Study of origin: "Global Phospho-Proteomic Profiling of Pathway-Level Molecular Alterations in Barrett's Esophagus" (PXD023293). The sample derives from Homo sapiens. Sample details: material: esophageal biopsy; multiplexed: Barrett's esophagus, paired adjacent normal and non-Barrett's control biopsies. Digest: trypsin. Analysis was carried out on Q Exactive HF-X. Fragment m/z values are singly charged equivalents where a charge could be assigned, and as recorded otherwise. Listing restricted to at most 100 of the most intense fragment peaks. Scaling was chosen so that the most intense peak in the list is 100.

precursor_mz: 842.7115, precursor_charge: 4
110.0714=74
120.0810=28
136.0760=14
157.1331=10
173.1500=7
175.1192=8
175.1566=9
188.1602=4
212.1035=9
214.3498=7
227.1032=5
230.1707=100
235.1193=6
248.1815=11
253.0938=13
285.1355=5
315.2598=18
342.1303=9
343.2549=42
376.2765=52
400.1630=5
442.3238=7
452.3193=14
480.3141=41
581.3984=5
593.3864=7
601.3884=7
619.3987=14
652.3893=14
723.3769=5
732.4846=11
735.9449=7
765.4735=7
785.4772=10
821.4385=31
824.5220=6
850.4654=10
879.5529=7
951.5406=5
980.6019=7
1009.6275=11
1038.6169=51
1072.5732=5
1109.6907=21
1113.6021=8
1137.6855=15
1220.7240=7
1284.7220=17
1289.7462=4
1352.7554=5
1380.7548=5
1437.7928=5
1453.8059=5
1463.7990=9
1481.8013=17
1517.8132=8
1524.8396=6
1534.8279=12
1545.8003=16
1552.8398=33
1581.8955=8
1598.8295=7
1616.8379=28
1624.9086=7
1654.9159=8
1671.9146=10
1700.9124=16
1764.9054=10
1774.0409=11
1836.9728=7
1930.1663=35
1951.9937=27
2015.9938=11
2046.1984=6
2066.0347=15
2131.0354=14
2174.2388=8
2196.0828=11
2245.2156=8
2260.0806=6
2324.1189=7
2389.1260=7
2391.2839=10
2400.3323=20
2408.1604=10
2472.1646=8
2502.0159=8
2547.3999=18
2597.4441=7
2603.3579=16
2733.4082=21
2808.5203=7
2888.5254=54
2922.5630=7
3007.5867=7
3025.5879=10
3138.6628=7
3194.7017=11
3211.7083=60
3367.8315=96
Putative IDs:
* (+229.16)-LHPEDFPEEDK(+229.16)K(+229.16)TYGEIFEK(+229.16) (99%)
Modifications: a TMT 6/10/11-plex tag on the N-terminus, a TMT 6/10/11-plex tag on K11, a TMT 6/10/11-plex tag on K12 and a TMT 6/10/11-plex tag on K20; Chemical formula: C144[13C]16H243N29[15N]4O45; Precursor error: +0.3 ppm; Intensity explained: 46%; Source protein: NADH dehydrogenase [ubiquinone] 1 subunit C2 (NDUFC2, O95298); Residues: 95-114; Species: Homo sapiens; Neutral mass: 3366.817 Da
Peak annotations: y_1+ 376.2765; y_3+ 652.3893; y_4+ 765.4735; y_6+ 951.5406; y_10+ 1930.1663; y_12+ 2174.2388; y_14+ 2400.3323; y_15+ 2547.3999; y_18+ 2888.5254; y_19+ 3025.5879; b_1+ 343.2549; b_2+ 480.3141; b_5+ 821.4385; b_16+ 2603.3579; y_19-H2O+ 3007.5867; a_1+ 315.2598; a_2+ 452.3193; p+ 3367.8315; int(PED) 342.1303; imm H 110.0714; imm F 120.0810; imm Y 136.0760; whole tag 230.1707